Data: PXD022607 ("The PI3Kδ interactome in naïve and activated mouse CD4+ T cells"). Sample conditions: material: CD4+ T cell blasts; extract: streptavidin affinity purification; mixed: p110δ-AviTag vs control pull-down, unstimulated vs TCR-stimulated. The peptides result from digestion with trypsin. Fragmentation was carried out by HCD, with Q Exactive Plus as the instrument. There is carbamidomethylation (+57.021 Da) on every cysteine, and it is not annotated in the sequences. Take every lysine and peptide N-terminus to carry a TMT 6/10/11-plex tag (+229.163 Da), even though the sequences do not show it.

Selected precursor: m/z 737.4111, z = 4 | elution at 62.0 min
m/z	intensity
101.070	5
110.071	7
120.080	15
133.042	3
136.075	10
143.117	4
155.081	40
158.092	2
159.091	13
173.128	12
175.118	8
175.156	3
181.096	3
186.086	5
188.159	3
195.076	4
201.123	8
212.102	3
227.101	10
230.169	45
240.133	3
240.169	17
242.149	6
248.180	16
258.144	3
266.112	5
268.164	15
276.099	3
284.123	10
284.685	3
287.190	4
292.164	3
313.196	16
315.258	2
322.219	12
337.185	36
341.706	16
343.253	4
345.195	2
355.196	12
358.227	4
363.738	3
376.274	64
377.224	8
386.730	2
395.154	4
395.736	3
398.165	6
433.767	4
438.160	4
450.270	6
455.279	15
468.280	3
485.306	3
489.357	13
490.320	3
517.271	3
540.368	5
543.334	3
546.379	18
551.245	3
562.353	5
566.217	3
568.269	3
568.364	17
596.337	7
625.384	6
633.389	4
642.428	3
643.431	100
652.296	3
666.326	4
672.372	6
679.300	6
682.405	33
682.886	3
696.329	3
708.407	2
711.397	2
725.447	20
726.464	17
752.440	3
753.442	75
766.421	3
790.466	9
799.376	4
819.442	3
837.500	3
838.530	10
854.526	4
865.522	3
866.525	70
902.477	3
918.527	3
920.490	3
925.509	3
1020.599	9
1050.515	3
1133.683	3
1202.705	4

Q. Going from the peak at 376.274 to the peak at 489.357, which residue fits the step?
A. The spacing comes out at 113.083. That corresponds to leucine or isoleucine (L/I), residue mass 113.084.

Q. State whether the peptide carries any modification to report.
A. Yes. Reportable: oxidation on M22.

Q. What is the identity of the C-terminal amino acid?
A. K, lysine.

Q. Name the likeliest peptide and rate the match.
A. GPAIGGALPGISIQGPEGNLQM(ox)PGIK (prob. 99%)

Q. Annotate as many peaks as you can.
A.
643.431: y4
753.442: b7
866.525: b8
376.274: y1
230.169: cleaved tag
155.081: internal-PG
682.405: b6
725.447: a7
546.379: y3
726.464: y5-CH4SO
568.364: b4
455.279: b3
268.164: internal-LPG
489.357: y2
322.219: y4++
355.196: internal-PGIS
173.128: internal-IS-CO
838.530: a8
284.123: internal-GPE
227.101: internal-PE
790.466: y5
1020.599: b10
201.123: internal-IS
596.337: internal-PGISIQ
625.384: b5
398.165: internal-PEGN
242.149: internal-IQ
101.070: imm Q
540.368: a4
186.086: internal-QG
266.112: internal-GPE-H2O
1202.705: b12-H2O
287.190: b1
854.526: y6-CH4SO
1133.683: b11
918.527: y6
395.736: y5++
258.144: internal-GIS
240.133: internal-GIS-H2O
276.099: internal-QM(ox)
468.280: internal-PGISI
363.738: y5-CH4SO++
158.092: internal-QG-CO

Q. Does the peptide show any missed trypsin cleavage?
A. Zero.